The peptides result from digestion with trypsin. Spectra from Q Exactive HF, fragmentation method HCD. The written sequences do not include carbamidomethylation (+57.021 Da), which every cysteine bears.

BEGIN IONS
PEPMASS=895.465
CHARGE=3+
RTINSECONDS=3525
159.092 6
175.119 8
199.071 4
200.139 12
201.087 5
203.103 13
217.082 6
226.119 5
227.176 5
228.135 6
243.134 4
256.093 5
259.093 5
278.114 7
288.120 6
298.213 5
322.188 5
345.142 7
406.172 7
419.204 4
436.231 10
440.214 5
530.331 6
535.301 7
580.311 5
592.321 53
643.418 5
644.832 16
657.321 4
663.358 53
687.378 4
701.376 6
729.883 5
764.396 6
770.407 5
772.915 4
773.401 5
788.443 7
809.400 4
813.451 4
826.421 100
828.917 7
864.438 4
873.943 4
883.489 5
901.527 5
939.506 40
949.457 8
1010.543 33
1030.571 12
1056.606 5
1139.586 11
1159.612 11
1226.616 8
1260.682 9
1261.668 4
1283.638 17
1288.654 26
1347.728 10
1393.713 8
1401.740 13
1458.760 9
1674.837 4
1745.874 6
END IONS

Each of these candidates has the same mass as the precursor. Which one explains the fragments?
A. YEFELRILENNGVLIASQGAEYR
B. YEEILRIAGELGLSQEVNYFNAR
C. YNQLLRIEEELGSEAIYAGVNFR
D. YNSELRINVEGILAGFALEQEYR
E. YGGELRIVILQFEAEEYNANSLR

Choice C (YNQLLRIEEELGSEAIYAGVNFR). Number of matched b and y ions: 1 for A, 2 for B, 28 for C, 3 for D and 2 for E.

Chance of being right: 99%
Explained peaks: 175.12 y_1; 322.19 y_2; 436.23 y_3; 535.30 y_4; 592.32 y_5; 663.36 y_6; 826.42 y_7; 939.51 y_8; 1010.54 y_9; 1139.59 y_10; 1226.62 y_11; 1283.64 y_12; 278.11 b_2; 406.17 b_3; 788.44 b_6; 901.53 b_7; 1030.57 b_8; 1159.61 b_9; 580.31 b_9²⁺; 1288.65 b_10; 644.83 b_10²⁺; 1401.74 b_11; 701.38 b_11²⁺; 1458.76 b_12; 729.88 b_12²⁺; 773.40 b_13²⁺; 1674.84 b_14; 1745.87 b_15; 419.20 y_3-NH3; 809.40 y_7-NH3; 764.40 b_13-H2O²⁺; 828.92 b_14-H2O²⁺; 864.44 b_15-H2O²⁺; 199.07 int. SE-H2O; 201.09 int. EA; 217.08 int. SE; 227.18 int. LL; 228.14 int. AGV; 243.13 int. IE; 259.09 int. EE; 288.12 int. SEA; 345.14 int. GSEA